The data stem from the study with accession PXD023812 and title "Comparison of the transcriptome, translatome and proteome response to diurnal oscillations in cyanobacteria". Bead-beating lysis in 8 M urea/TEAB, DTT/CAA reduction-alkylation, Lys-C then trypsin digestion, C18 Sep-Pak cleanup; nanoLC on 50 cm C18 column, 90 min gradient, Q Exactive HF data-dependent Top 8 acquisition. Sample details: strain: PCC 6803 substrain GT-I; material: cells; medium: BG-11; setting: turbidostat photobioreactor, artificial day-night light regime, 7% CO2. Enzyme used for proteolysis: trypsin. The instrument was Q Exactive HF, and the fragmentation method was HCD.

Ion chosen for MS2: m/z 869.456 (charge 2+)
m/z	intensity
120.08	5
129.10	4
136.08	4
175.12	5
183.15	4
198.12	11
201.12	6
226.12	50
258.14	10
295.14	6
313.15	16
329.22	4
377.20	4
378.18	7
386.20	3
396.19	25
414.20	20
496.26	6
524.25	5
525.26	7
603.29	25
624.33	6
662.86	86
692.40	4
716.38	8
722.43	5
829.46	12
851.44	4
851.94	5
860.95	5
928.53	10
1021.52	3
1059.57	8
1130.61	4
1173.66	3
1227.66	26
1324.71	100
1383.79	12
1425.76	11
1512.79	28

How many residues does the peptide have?
It has 16 residues.

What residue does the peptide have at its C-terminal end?
It is arginine (R).

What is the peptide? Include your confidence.
PQSTPPAMVLLPEAMR
Posterior probability: 0.99
Other possibilities: nothing close

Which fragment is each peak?
175.12 y1; 198.12 a2; 226.12 b2; 295.14 b3-H2O; 313.15 b3; 377.20 y3; 386.20 a4; 396.19 b4-H2O; 414.20 b4; 496.26 internal PPAMV; 603.29 y5; 662.86 y12++; 716.38 y6; 829.46 y7; 860.95 parent-NH3++; 928.53 y8; 1059.57 y9; 1130.61 y10; 1227.66 y11; 1324.71 y12; 1425.76 y13; 1512.79 y14

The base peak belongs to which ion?
Ion y12 is the peak at m/z 1324.71: the last 12 residues (PPAMVLLPEAMR), charge 1+.

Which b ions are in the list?
b2, b3 and b4.

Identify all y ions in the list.
y1, y3, y5, y6, y7, y8, y9, y10, y11, y12, y13 and y14.

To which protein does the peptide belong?
Heat shock protein (htpG, P74702), residues 548 to 563.